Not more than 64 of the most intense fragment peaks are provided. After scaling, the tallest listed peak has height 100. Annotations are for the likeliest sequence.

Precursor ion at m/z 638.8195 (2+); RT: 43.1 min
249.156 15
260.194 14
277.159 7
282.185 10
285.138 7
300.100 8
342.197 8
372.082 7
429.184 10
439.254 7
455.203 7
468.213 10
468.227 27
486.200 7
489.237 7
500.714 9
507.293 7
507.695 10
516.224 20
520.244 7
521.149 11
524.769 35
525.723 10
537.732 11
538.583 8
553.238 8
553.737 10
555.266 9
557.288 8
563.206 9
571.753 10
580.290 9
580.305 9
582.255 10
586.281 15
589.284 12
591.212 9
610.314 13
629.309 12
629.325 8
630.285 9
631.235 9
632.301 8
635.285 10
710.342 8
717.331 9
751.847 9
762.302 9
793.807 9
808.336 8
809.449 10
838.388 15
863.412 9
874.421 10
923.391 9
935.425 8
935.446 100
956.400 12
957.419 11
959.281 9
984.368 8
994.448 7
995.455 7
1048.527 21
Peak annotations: b3 (342.20), b4 (439.25), y8++ (468.23), int(PSGHH) (516.22), y9++ (524.77), y4 (557.29), y10-H2O++ (580.29), y10++ (589.28), int(PSGHHL) (629.31), y7 (838.39), y8 (935.45), y9 (1048.53)
Match: VELPSGHHLC[Carbamidomethyl]K
Confidence: 99%
PTMs: carbamidomethylation on C10; Precursor mass error: -11.7 ppm; Explained intensity: 36%; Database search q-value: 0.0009; Precursor neutral mass: 1275.624 Da; Order not shown by the fragments: S5-H7, H8-K11

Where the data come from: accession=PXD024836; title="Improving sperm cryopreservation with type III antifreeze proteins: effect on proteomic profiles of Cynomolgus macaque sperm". Conditions of this sample: organism: Macaca fascicularis; material: sperm. Enzymatic digestion was performed using trypsin. Note that the instrument was timsTOF Pro.